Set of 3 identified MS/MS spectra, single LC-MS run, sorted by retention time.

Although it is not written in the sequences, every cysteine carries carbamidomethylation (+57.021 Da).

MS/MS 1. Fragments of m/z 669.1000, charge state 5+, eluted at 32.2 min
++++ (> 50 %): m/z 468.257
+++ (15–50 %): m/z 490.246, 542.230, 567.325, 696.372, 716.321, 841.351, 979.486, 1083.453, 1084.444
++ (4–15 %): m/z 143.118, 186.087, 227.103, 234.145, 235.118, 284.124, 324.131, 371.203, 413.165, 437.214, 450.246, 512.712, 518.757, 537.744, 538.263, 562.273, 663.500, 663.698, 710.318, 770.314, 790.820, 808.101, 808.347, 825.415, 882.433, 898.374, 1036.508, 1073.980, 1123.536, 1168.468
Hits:
* AHLTCEAGQGIPEGTCHAAQESGPGEEVPHSK - 90%
Monoisotopic mass: 3340.4837 Da
Error: -6.0 ppm
Precursor neutral mass: 3340.464 Da
Order not fixed by the main ion series: A1-E21, S31-K32
Labelled peaks: 468.257 [y4], 490.246 [y9(2+)], 696.372 [y6], 567.325 [y5], 979.486 [y9], 235.118 [int. PH], 450.246 [y4-H2O], 882.433 [y8], 518.757 [y10(2+)], 284.124 [int. PEG], 227.103 [int. PE], 234.145 [y2], 1036.508 [y10], 186.087 [int. GQ], 371.203 [y3], 1123.536 [y11], 562.273 [y11(2+)], 413.165 [int. PGEE], 825.415 [y7]

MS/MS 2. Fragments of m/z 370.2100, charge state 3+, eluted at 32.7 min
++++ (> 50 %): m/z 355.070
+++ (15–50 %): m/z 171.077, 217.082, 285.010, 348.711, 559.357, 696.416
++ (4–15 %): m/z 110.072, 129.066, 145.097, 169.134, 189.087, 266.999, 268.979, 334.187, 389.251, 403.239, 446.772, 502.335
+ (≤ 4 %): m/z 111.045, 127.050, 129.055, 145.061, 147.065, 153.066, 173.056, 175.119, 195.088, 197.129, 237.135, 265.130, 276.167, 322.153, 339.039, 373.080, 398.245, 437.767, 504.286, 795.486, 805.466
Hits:
* TDPVHGLLTR - 99%
Monoisotopic mass: 1107.6037 Da
Error: +4.1 ppm
Precursor neutral mass: 1107.608 Da
Order not fixed by the main ion series: none
Labelled peaks: 559.357 [y5], 348.711 [y6(2+)], 696.416 [y6], 217.082 [b2], 189.087 [a2], 110.072 [imm H], 446.772 [y8(2+)], 389.251 [y3], 502.335 [y4], 334.187 [int. PVH], 175.119 [y1], 276.167 [y2], 504.286 [y9(2+)], 795.486 [y7], 398.245 [y7(2+)], 437.767 [y8-H2O(2+)]

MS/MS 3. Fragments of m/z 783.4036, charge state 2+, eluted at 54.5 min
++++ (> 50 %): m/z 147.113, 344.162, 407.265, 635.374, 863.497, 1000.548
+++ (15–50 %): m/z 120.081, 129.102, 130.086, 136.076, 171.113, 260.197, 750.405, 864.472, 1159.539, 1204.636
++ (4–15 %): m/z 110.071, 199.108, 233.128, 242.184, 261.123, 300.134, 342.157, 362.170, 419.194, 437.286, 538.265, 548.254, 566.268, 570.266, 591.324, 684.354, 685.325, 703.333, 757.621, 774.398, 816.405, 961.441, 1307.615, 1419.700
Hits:
* TPYGFHLDLDFLK - 99%
Monoisotopic mass: 1564.7926 Da
Error: +0.0 ppm
Precursor neutral mass: 1564.793 Da
Order not fixed by the main ion series: T1-P2, L9-D10
Labelled peaks: 407.265 [y3], 1000.548 [y8], 635.374 [y5], 147.113 [y1], 344.162 [b3-H2O], 863.497 [y7], 136.076 [imm Y], 1204.636 [y10], 129.102 [y1-H2O], 260.197 [y2], 750.405 [y6], 130.086 [y1-NH3], 1159.539 [b10], 120.081 [imm F], 171.113 [a2], 548.254 [b5-H2O], 538.265 [a5], 1419.700 [b12], 199.108 [b2], 566.268 [b5], 342.157 [int. GFH], 233.128 [int. PY-CO], 774.398 [p-H2O(2+)], 362.170 [b3], 816.405 [b7], 261.123 [int. PY], 419.194 [b4], 242.184 [y2-H2O], 684.354 [y11(2+)], 110.071 [imm H]

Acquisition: Sample species: Homo sapiens. Acquired with HCD fragmentation.